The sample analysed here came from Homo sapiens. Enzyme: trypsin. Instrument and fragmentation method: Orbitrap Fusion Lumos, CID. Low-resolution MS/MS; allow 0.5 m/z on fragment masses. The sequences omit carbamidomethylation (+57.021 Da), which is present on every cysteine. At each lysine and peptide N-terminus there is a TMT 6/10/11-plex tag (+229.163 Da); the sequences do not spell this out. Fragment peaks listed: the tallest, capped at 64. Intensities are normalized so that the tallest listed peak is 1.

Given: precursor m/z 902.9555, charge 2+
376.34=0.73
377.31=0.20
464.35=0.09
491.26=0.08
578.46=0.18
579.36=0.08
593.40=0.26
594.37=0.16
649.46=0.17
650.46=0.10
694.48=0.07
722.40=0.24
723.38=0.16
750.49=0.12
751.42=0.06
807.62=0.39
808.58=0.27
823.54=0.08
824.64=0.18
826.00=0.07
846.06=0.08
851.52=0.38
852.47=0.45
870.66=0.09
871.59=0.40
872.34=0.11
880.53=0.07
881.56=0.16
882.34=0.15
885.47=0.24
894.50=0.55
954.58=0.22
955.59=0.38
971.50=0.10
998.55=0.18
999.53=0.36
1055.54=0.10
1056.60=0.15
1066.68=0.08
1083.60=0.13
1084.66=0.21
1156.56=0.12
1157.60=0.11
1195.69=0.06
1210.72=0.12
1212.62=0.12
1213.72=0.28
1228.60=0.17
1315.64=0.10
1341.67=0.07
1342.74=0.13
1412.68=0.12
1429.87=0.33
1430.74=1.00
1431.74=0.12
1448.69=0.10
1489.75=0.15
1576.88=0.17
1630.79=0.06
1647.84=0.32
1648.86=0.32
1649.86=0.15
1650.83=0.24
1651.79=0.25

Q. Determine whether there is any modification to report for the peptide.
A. Negative.

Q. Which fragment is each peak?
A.
- 376.34: y1
- 491.26: y2
- 578.46: y3
- 649.46: y4
- 750.49: y5
- 807.62: y6
- 954.58: y7
- 1083.60: y8
- 1212.62: y9
- 1341.67: y10
- 464.35: b2
- 593.40: b3
- 722.40: b4
- 851.52: b5
- 998.55: b6
- 1055.54: b7
- 1156.56: b8
- 1429.87: b11
- 1066.68: y8-NH3
- 1195.69: y9-NH3
- 694.48: a4
- 823.54: a5
- 377.31: y1 M+1
- 579.36: y3 M+1
- 751.42: y5 M+1

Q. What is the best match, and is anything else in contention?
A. SFEEEFGTASDK
Confidence in the match: 0.99